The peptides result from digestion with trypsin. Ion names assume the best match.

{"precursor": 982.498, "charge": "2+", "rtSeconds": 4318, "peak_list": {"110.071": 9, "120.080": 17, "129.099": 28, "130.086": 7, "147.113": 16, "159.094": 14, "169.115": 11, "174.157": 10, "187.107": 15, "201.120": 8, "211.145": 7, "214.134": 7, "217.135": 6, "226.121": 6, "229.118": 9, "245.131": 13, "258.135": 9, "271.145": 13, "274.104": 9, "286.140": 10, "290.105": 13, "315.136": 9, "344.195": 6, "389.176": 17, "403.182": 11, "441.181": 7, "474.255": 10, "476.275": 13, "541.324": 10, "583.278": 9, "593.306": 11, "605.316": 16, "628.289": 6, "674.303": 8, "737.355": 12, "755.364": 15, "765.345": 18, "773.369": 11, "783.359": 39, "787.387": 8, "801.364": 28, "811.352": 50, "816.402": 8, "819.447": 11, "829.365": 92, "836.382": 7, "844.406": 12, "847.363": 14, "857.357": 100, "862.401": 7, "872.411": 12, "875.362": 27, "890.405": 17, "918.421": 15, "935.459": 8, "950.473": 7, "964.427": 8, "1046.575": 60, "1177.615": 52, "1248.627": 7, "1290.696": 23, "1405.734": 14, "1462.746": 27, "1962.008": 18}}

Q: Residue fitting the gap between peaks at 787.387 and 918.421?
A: With a residue mass of 131.040, methionine (M) matches the gap of 131.034.

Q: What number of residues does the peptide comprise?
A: Residue count: 19.

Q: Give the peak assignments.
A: 147.113 -> y1, 476.275 -> y4, 605.316 -> y5, 819.447 -> y7, 1046.575 -> y10, 1177.615 -> y11, 1290.696 -> y12, 1405.734 -> y13, 1462.746 -> y14, 187.107 -> b2, 674.303 -> b7, 787.387 -> b8, 918.421 -> b9, 130.086 -> y1-NH3, 286.140 -> internal DLG, 403.182 -> internal SSDL

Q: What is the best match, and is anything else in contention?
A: VSSDLGDLMGGLTIESLEK
Match confidence: high, 99%

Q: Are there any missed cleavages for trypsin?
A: The peptide contains none.